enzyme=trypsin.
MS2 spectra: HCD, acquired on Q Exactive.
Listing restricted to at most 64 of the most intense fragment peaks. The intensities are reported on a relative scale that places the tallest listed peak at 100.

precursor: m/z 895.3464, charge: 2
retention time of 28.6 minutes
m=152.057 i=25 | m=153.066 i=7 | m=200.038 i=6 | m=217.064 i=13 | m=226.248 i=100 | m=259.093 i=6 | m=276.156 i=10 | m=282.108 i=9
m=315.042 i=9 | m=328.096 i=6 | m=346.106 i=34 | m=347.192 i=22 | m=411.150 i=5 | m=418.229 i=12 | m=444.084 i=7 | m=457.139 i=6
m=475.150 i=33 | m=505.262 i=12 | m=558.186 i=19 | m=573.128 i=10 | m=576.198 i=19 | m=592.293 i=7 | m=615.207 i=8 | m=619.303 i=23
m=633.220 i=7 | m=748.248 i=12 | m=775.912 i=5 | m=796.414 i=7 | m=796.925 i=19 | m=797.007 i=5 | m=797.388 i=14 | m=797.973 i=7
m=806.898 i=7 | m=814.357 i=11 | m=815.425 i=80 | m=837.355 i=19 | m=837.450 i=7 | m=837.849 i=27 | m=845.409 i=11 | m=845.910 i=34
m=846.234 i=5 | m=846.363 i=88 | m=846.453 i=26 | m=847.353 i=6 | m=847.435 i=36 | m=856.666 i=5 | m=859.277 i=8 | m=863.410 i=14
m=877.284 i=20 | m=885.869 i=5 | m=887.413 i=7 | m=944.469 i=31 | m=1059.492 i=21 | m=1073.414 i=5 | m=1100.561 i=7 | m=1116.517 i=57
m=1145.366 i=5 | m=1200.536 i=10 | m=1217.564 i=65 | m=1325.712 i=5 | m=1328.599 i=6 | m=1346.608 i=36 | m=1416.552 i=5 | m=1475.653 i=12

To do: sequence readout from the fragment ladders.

The precursor m/z of 895.3464 at charge 2+ translates to a neutral mass of 1788.678 Da.

With water plus a proton (19.018) as the starting point, the y ladder from the C-terminus reads:
y2 276.156: +257.138 = a gap, perhaps E + K, or R + T
y3 347.192: +71.036 = A
y4 418.229: +71.037 = A
y5 505.262: +87.033 = S
y6 619.303: +114.041 = N
y8 815.425: +196.122 = a gap, perhaps P + V
y9 944.469: +129.044 = E
y10 1059.492: +115.023 = D
y11 1116.517: +57.025 = G
y12 1217.564: +101.047 = T
y13 1346.608: +129.044 = E
y14 1475.653: +129.045 = E
Last y ion to whole peptide (MH+): 314.03 = residues left unassigned

b series, N-terminal residue first, counted from a proton (1.007):
b? 315.042: +314.035 = residues left unassigned
b? 444.084: +129.042 = E
b? 573.128: +129.044 = E

These steps get as far as {314.035}EETGDE{196.122}NSAA{257.138}, leaving the gaps open.

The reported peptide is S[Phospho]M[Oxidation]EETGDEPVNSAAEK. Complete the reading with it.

Gap 314.035 -> S[Phospho]M[Oxidation] (314.034)
Gap 196.122 -> PV (196.121)
Gap 257.138 -> EK (257.138)
Its calculated mass is 1788.676 Da, and the precursor gives 1788.678.

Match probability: 0.99
Peak assignments: {"217.064": "b2-H3PO4", "259.093": "int EE", "276.156": "y2", "315.042": "b2", "346.106": "b3-H3PO4", "347.192": "y3", "418.229": "y4", "444.084": "b3", "475.150": "b4-H3PO4", "505.262": "y5", "573.128": "b4", "576.198": "b5-H3PO4", "619.303": "y6", "633.220": "b6-H3PO4", "748.248": "b7-H3PO4", "815.425": "y8", "846.363": "precursor-H3PO4^2", "877.284": "b8-H3PO4", "944.469": "y9", "1059.492": "y10", "1073.414": "b10-H3PO4", "1116.517": "y11", "1200.536": "y12-NH3", "1217.564": "y12", "1328.599": "y13-H2O", "1346.608": "y13", "1416.552": "b14-H3PO4", "1475.653": "y14"}